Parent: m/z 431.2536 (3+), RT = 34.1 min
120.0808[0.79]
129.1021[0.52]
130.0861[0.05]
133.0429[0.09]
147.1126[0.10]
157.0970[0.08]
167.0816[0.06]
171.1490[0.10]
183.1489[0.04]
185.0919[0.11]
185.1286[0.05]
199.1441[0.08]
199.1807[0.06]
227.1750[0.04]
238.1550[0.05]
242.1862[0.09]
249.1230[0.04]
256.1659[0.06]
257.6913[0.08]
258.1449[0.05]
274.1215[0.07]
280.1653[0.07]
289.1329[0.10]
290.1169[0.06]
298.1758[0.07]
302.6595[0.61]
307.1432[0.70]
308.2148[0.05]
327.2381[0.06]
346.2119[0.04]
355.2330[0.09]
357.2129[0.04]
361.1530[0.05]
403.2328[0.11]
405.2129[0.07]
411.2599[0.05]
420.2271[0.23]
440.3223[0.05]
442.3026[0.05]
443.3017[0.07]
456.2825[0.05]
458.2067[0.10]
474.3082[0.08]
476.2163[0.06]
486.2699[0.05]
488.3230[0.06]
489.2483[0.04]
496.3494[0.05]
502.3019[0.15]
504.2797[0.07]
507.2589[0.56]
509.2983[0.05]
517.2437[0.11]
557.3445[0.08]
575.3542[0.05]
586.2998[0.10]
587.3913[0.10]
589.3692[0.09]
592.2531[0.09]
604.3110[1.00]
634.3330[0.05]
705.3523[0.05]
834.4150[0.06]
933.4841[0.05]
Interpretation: IKVVFTPSIC[Carbamidomethyl]K 0.99
Molecular formula: C60H102N14O15S | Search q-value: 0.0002 | From protein: Latent-transforming growth factor beta-binding protein 1 (LTBP1, Q14766) | Organism: Homo sapiens | Order not shown by the fragments: I1-K2
Ion assignments:
147.1126,y1
307.1432,y2
420.2271,y3
507.2589,y4
604.3110,y5
302.6595,y5²⁺
705.3523,y6
242.1862,b2
440.3223,b4
587.3913,b5
129.1021,y1-H2O
130.0861,y1-NH3
289.1329,y2-H2O
290.1169,y2-NH3
489.2483,y4-H2O
586.2998,y5-H2O
834.4150,y7-H2O
933.4841,y8-H2O
157.0970,PS-CO internal
167.0816,PS-H2O internal
171.1490,VV-CO internal
185.0919,PS internal
199.1441,VV internal
249.1230,FT internal
274.1215,IC[Carbamidomethyl] internal
280.1653,PSI-H2O internal
298.1758,PSI internal
327.2381,KVV internal
346.2119,VVF internal
361.1530,SIC[Carbamidomethyl] internal
458.2067,PSIC[Carbamidomethyl] internal
474.3082,KVVF internal
120.0808,F immonium
133.0429,C(cam) immonium

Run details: Species sampled: Homo sapiens. The sample: material: right atrium biopsy; clinical group: mitral valve regurgitation; fraction: 6. Protease used: trypsin. How were the spectra acquired? On Q Exactive, using HCD.